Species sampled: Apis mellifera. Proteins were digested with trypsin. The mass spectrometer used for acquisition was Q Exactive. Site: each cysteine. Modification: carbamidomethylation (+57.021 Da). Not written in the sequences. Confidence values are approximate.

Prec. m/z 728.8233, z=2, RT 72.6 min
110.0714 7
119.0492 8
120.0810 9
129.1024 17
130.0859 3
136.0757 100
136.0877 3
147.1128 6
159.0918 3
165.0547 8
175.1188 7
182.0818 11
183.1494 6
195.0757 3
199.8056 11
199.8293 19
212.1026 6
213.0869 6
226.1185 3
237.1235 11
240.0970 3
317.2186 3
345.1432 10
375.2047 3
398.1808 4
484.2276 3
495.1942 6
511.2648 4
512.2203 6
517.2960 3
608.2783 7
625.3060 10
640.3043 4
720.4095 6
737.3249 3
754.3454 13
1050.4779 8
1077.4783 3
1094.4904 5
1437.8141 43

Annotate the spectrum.
182.08 y1; 345.14 y2; 212.10 b2; 512.22 b5; 625.31 b6; 754.35 b7; 195.08 b2-NH3; 495.19 b5-NH3; 608.28 b6-NH3; 737.32 b7-NH3; 1094.49 b10-H2O; 484.23 a5; 398.18 int. PGGW; 511.26 int. PGGWL; 640.30 int. PGGWLE; 136.08 immonium Y; 159.09 immonium W

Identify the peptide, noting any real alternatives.
NPGGWLEQETYY [0.99]

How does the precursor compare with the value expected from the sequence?
Referenced to the computed m/z of 728.8226, the error is +1.0 ppm.

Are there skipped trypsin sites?
None were missed.